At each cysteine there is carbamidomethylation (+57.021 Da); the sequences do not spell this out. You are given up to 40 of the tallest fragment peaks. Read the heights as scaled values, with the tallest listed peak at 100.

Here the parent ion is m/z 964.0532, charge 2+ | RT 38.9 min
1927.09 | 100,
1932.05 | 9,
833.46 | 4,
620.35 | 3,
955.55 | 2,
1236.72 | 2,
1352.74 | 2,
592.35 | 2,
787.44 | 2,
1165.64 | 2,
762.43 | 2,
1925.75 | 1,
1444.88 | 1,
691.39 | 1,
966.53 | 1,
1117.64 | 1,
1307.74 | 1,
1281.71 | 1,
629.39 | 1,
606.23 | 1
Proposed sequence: AGLLGAHAAAITAYALTLTK
Match confidence: 0.90
Mods: none
Molecular formula: C88H147N23O25
Theoretical neutral mass: 1926.0938 Da
Precursor error: -1.0 ppm
Explained intensity: 85%
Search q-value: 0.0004
Observed mass: 1926.092 Da
Peptide ends: one end was not made by the enzyme
Order not shown by the fragments: A1-H7, I11-Y14, L16-K20
Fragment annotation: 620.35: b7, 629.39: y6-NH3, 691.39: b8, 762.43: b9, 833.46: b10, 955.55: parent-NH3^2+, 1236.72: y12, 1281.71: b14, 1307.74: y13, 1352.74: b15, 1927.09: parent

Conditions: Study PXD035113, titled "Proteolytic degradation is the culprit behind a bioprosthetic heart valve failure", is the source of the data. The sample under study is from Homo sapiens. The digest was prepared with trypsin. Instrument for these spectra: maXis.